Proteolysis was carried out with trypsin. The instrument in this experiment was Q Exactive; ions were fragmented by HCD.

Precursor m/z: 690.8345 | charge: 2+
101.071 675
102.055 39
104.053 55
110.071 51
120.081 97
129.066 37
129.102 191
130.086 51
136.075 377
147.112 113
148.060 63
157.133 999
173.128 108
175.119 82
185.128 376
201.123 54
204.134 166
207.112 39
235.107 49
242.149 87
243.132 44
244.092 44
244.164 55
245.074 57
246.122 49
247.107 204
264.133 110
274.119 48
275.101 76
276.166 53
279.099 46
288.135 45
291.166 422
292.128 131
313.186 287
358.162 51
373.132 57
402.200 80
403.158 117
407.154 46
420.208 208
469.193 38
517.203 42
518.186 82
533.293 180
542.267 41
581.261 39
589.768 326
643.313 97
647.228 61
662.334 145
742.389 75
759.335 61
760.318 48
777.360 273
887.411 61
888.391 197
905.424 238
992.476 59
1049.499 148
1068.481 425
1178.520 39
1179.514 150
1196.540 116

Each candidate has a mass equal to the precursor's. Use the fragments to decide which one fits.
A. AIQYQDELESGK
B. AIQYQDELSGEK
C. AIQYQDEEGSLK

A, namely AIQYQDELESGK.

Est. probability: 99%
Interpreted peaks: 147.112 = y1; 204.134 = y2; 291.166 = y3; 420.208 = y4; 533.293 = y5; 662.334 = y6; 777.360 = y7; 905.424 = y8; 1068.481 = y9; 1196.540 = y10; 185.128 = b2; 313.186 = b3; 129.102 = y1-H2O; 130.086 = y1-NH3; 402.200 = y4-H2O; 887.411 = y8-H2O; 888.391 = y8-NH3; 1178.520 = y10-H2O; 1179.514 = y10-NH3; 589.768 = y10-H2O++; 157.133 = a2; 242.149 = IQ internal; 243.132 = EL internal; 244.092 = QD internal; 245.074 = DE internal; 264.133 = QY-CO internal; 292.128 = QY internal; 358.162 = DEL internal; 373.132 = QDE internal; 407.154 = YQD internal; 101.071 = immonium Q; 102.055 = immonium E; 136.075 = immonium Y